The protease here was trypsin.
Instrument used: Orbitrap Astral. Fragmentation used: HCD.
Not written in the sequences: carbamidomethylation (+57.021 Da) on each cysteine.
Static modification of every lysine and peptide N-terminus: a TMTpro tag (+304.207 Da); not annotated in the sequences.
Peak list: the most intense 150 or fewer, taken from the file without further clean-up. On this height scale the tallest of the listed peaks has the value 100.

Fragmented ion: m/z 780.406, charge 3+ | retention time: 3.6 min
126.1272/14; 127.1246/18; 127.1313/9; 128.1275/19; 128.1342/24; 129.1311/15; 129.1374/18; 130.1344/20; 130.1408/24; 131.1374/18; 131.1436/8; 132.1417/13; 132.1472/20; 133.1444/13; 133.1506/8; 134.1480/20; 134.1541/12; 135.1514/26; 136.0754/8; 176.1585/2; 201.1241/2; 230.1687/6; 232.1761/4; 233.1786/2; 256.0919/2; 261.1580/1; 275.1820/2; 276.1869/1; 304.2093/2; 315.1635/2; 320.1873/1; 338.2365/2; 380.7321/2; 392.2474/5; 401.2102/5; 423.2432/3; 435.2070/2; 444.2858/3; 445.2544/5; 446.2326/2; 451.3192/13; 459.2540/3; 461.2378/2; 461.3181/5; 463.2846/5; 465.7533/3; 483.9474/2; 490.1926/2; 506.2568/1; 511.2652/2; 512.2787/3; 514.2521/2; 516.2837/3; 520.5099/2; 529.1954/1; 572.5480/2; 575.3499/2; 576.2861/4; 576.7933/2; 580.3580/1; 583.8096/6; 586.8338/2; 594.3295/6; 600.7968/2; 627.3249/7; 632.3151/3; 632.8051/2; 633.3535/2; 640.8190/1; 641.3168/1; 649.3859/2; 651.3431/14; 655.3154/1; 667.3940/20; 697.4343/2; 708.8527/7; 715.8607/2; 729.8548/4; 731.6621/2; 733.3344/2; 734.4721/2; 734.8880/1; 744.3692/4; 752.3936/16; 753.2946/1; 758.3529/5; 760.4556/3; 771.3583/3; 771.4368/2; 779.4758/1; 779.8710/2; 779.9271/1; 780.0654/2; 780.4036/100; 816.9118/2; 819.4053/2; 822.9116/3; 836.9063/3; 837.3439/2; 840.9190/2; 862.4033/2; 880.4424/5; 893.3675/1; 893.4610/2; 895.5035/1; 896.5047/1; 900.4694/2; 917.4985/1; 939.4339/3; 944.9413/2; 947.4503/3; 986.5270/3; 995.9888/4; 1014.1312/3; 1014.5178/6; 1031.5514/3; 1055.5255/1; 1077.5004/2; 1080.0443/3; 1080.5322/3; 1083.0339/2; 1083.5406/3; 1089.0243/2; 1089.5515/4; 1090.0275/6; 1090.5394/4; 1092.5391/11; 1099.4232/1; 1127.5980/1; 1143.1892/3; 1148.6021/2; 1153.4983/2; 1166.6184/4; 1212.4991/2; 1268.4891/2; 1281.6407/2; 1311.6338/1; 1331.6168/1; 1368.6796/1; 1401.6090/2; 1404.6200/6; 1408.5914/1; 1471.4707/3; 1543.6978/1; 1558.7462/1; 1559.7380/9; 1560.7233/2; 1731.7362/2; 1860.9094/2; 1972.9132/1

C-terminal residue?
K, that is, lysine.

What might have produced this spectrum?
RTPEEGGYSYDISEK
ID confidence: 0.99

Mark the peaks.
tag reporter (126.1272) | tag reporter (127.1246) | tag reporter (127.1313) | tag reporter (128.1275) | tag reporter (128.1342) | tag reporter (129.1311) | tag reporter (129.1374) | tag reporter (130.1344) | tag reporter (130.1408) | tag reporter (131.1374) | tag reporter (131.1436) | tag reporter (132.1417) | tag reporter (132.1472) | tag reporter (133.1444) | tag reporter (133.1506) | tag reporter (134.1480) | tag reporter (134.1541) | tag reporter (135.1514) | imm. Y (136.0754) | y1 (451.3192) | b5^2+ (459.2540) | b1 (461.3181) | b7^2+ (516.2837) | internal YSYD (529.1954) | y2 (580.3580) | b9-18^2+ (632.3151) | b9-17^2+ (632.8051) | b9^2+ (641.3168) | y3-18 (649.3859) | y3 (667.3940) | b11-18^2+ (771.3583) | b4-17 (771.4368) | prec^3+ (780.4036) | b12^2+ (836.9063) | b13^2+ (880.4424) | y5 (895.5035) | y5 isotope (896.5047) | b5-17 (900.4694) | b5 (917.4985) | b14^2+ (944.9413) | b7-17 (1014.5178) | b7 (1031.5514) | y7-18 (1127.5980) | b9 (1281.6407) | b11 (1559.7380) | y14-18 (1860.9094)